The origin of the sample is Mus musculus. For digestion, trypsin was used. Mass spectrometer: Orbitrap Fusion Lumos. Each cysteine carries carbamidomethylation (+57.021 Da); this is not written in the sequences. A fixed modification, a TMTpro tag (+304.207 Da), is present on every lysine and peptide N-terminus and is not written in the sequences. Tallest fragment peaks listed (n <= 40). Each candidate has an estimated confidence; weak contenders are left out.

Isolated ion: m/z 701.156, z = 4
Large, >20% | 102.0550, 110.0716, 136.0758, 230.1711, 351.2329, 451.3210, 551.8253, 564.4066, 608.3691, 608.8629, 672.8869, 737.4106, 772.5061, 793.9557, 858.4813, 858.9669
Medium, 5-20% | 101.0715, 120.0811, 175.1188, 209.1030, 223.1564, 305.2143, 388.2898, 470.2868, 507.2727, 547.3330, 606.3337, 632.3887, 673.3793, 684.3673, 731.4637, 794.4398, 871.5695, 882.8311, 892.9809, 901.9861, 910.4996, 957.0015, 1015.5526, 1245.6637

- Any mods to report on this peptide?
  None.

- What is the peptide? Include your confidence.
  SDKYIEELESQVAHLK (99%)

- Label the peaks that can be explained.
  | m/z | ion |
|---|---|
| 101.07 | immonium Q |
| 102.06 | immonium E |
| 110.07 | immonium H |
| 136.08 | immonium Y |
| 209.10 | internal AH |
| 305.21 | cleaved tag |
| 351.23 | y3++ |
| 451.32 | y1+ |
| 470.29 | b3++ |
| 507.27 | b2+ |
| 551.83 | b4++ |
| 564.41 | y2+ |
| 608.37 | b5++ |
| 672.89 | b6++ |
| 737.41 | b7++ |
| 772.51 | y4+ |
| 793.96 | b8++ |
| 858.48 | b9++ |
| 871.57 | y5+ |
| 892.98 | b10-H2O++ |
| 901.99 | b10++ |
| 957.00 | b11-H2O++ |
| 1015.55 | b12++ |

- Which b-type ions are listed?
  b2, b3, b4, b5, b6, b7, b8, b9, b10 and b12.